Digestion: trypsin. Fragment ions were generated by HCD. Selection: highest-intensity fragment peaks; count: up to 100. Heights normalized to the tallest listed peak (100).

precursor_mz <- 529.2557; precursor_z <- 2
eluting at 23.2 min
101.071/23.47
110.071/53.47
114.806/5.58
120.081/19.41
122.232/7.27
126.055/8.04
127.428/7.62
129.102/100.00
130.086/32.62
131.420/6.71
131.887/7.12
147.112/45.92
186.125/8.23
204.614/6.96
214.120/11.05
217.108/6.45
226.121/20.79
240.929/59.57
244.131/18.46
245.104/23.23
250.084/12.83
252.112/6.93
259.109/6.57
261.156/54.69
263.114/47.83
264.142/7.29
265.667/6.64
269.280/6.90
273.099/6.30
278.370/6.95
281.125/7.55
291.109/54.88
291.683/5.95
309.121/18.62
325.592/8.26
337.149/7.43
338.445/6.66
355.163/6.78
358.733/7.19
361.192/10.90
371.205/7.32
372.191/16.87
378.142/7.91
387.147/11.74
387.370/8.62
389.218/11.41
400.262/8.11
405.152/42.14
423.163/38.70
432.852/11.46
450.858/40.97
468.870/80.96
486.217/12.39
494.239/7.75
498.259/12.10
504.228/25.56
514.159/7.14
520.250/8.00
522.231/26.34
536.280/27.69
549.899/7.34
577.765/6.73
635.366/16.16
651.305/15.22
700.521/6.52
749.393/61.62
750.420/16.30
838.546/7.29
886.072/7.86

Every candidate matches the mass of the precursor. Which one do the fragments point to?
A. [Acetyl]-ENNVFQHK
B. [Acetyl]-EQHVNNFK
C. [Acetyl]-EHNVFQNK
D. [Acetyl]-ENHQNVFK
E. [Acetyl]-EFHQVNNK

Option C. Matches among the b and y ions: 1 for A, 1 for B, 8 for C, 2 for D and 2 for E.

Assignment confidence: very strong, 99%
Interpreted peaks: 101.071 [Imm-Q] | 110.071 [Imm-H] | 120.081 [Imm-F] | 129.102 [y1-H2O] | 130.086 [y1-NH3] | 147.112 [y1] | 186.125 [internal NV-CO] | 214.120 [internal NV] | 244.131 [y2-NH3] | 261.156 [y2] | 281.125 [a2] | 291.109 [b2-H2O] | 309.121 [b2] | 371.205 [y3-H2O] | 372.191 [y3-NH3] | 389.218 [y3] | 405.152 [b3-H2O] | 423.163 [b3] | 494.239 [a4] | 504.228 [b4-H2O] | 520.250 [precursor-H2O++] | 522.231 [b4] | 536.280 [y4] | 749.393 [y6]